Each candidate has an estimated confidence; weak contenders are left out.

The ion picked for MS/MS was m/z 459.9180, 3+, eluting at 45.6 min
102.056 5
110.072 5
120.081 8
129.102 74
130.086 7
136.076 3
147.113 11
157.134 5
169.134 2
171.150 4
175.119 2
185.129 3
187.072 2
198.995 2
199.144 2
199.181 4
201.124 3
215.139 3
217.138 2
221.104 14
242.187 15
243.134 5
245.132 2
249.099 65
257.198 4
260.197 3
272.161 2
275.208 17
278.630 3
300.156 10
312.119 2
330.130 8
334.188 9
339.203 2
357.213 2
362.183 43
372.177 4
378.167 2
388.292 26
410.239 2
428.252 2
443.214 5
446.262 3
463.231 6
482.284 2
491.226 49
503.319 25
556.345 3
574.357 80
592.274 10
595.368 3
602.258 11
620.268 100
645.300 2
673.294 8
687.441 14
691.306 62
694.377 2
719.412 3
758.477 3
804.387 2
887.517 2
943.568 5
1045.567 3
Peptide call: (-17.03)-QHIEEAIADLKK [confident, 99%]
Chemical formula: C61H100N16O20
Precursor mass error: +1.6 ppm
Matched intensity: 91%
Cleavages seen: 10 of 11
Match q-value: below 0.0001
From protein: Chaperone protein DnaK (dnaK, A0A0B7GVT9)
Location: 557-568
Neutral mass: 1376.732 Da
Residues the ladder does not order: Q1-H2
Peak assignments:
y1	147.11
y2	275.21
y3	388.29
y4	503.32
y5	574.36
y6	687.44
y7	758.48
y8	887.52
b2	249.10
b3	362.18
b4	491.23
b5	620.27
b6	691.31
b7	804.39
y1-H2O	129.10
y1-NH3	130.09
y2-H2O	257.20
y5-H2O	556.35
b5-H2O	602.26
b6-H2O	673.29
a2	221.10
a3	334.19
a4	463.23
a5	592.27
int AI-CO	157.13
int AI	185.13
int AD	187.07
int IE-CO	215.14
int LK	242.19
int IE	243.13
int IAD	300.16
int EEA-H2O	312.12
int EEA	330.13
int DLK	357.21
int IEE	372.18
int ADLK	428.25
int IEEA	443.21
imm. E	102.06
imm. H	110.07

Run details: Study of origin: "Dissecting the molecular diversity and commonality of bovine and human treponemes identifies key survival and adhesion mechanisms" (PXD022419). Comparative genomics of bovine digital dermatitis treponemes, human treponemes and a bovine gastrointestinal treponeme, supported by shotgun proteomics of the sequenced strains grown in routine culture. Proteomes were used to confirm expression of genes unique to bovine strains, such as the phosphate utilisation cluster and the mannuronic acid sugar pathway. Enzyme used for proteolysis: trypsin. Run on Q Exactive.